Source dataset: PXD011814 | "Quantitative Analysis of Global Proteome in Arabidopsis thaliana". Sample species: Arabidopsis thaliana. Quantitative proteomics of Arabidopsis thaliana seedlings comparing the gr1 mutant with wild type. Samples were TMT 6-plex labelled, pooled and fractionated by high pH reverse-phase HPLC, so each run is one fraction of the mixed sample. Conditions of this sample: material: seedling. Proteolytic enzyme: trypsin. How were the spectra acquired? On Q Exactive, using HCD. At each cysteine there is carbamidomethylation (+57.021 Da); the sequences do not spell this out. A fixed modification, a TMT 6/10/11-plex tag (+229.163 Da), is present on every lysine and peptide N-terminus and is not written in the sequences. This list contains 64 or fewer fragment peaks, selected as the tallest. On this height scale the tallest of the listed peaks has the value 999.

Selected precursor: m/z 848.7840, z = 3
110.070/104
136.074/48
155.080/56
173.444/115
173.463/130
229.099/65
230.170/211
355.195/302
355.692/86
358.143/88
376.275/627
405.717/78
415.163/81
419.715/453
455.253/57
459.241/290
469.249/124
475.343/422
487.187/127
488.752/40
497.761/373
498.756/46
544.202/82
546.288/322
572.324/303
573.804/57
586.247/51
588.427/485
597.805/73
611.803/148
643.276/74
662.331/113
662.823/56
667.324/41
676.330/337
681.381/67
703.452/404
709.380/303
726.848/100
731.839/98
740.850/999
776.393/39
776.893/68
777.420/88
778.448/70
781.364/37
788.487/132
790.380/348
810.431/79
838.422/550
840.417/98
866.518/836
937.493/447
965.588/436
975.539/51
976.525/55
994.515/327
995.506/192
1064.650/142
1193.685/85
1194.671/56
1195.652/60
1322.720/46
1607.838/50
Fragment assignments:
| m/z | ion |
|---|---|
| 110.07 | imm H |
| 136.07 | imm Y |
| 155.08 | int. GP |
| 229.10 | int. PM |
| 230.17 | cleaved tag |
| 355.20 | b_4++ |
| 358.14 | int. PME |
| 376.28 | y_1 |
| 415.16 | int. GPME |
| 419.72 | b_5++ |
| 459.24 | b_2 |
| 469.25 | b_6++ |
| 475.34 | y_2 |
| 487.19 | int. PMEE |
| 488.75 | b_7-H2O++ |
| 497.76 | b_7++ |
| 546.29 | b_8++ |
| 572.32 | b_3 |
| 588.43 | y_3 |
| 611.80 | b_9++ |
| 667.32 | b_10-H2O++ |
| 676.33 | b_10++ |
| 681.38 | a_4 |
| 703.45 | y_4 |
| 709.38 | b_4 |
| 731.84 | b_11-H2O++ |
| 740.85 | b_11++ |
| 790.38 | b_12++ |
| 810.43 | a_5 |
| 838.42 | b_5 |
| 866.52 | y_5 |
| 937.49 | b_6 |
| 965.59 | y_6 |
| 994.52 | b_7 |
| 1064.65 | y_7 |
| 1193.69 | y_8 |
| 1322.72 | y_9 |
| 1607.84 | y_12 |
Call: NDIHEVGPMEEVVYDLVK
Confidence: 99%
Modifications: only the fixed ones | Intensity explained: 83% | Cleavages seen: 16 of 17 | Order taken from the database: N1-D2